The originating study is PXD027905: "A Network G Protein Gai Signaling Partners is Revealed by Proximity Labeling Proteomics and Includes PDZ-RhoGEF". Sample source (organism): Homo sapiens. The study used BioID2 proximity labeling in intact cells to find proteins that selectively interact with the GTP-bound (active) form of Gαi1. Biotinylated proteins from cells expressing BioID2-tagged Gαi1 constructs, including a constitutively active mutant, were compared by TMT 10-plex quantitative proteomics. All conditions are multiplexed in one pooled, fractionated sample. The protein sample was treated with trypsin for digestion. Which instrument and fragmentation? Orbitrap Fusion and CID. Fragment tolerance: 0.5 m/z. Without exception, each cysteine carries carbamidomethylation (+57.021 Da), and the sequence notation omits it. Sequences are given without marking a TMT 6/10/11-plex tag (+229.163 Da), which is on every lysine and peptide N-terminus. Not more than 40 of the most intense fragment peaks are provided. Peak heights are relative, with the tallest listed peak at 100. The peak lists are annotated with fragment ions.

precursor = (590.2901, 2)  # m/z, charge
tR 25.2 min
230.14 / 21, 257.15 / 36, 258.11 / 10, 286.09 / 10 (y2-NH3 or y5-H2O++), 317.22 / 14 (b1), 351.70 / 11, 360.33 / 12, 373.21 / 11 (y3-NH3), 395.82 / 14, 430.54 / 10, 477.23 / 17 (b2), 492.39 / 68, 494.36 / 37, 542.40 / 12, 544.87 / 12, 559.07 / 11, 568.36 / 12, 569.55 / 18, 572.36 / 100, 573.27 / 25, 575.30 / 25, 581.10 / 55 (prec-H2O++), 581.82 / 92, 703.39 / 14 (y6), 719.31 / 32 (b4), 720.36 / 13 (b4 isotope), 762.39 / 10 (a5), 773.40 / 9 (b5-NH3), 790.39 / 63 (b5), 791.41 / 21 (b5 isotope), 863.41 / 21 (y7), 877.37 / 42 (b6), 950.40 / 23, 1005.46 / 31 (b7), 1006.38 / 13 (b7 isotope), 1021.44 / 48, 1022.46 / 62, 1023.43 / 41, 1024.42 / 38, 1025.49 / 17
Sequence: SCNQASQR
Confidence: very strong, 99%
Intensity explained: 33%; Bonds covered: 6 of 7; Protein match: Transmembrane protein 131 (TMEM131, Q92545); Protein positions: 1746-1753; Precursor neutral mass: 1178.566 Da; Order not fixed by the main ion series: N3-Q4